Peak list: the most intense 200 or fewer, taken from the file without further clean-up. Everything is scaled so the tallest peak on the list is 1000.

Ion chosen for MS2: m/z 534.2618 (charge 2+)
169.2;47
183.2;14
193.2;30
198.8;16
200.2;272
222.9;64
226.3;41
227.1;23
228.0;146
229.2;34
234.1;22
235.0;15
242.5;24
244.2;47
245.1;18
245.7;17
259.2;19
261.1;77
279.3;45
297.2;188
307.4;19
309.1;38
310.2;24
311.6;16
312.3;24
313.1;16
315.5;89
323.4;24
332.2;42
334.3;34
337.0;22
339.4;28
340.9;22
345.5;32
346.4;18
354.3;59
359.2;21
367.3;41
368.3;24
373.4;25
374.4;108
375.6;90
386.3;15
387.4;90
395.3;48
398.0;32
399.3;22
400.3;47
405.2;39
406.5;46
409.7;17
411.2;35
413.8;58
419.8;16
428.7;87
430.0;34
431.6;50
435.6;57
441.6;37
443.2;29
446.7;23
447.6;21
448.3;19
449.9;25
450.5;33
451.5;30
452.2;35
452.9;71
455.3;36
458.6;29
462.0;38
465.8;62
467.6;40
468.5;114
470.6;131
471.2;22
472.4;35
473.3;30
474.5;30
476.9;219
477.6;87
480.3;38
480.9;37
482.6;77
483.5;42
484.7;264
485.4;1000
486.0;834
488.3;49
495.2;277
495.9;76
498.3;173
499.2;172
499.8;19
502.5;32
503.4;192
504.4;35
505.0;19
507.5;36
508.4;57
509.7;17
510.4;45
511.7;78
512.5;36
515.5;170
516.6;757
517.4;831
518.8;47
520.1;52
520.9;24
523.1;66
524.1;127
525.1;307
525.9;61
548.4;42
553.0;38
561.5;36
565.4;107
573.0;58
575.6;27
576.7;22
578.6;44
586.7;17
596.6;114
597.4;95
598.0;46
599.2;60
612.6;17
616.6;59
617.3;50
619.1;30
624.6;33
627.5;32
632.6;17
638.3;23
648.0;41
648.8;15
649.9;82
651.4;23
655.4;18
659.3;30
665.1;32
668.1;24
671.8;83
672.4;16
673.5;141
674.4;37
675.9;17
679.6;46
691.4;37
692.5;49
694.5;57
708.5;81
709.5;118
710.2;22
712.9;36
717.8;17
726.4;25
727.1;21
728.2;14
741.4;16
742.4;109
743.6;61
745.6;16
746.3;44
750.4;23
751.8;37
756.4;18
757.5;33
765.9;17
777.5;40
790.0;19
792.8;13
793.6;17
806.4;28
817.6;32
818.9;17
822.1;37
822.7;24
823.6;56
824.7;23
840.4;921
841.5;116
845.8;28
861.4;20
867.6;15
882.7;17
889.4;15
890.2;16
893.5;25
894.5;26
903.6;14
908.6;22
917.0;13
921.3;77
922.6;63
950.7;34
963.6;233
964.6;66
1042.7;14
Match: NLS[Phospho]GLEINK
Probability correct: 99%
Formula: C42H75N12O18P | Precursor mass error: +2.9 ppm | Protein match: Cytosolic sulfotransferase 8 (SOT8, Q9FX56)
Annotation: precursor-H3PO4++ = 485.4, y7 = 840.4, precursor-H2O++ = 525.1, a2 = 200.2, y4 = 503.4, b3-H3PO4 = 297.2, b2 = 228.0, y6 = 673.5, b7-H3PO4 = 709.5, y7 isotope = 841.5, y7-H3PO4 = 742.4, y3 = 374.4, b5 = 565.4, y8++ = 477.6, b4-H3PO4 = 354.3, y6 isotope = 674.4, y4 isotope = 504.4, b4 = 452.2

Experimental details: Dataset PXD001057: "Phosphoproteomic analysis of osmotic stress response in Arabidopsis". Species of origin: Arabidopsis thaliana. The study identifies Arabidopsis proteins whose phosphorylation changes quickly after hyperosmotic stress (5 min of 0.3 M mannitol). Discovery runs used reciprocal 15N metabolic labeling, each run mixing a treated and a control sample. SCX fractions of the soluble fraction were TiO2-enriched and analysed on an LTQ Orbitrap; targeted SRM validation was done separately. The mass spectrometer used for acquisition was LTQ Orbitrap. Low-resolution MS/MS; allow 0.5 m/z on fragment masses.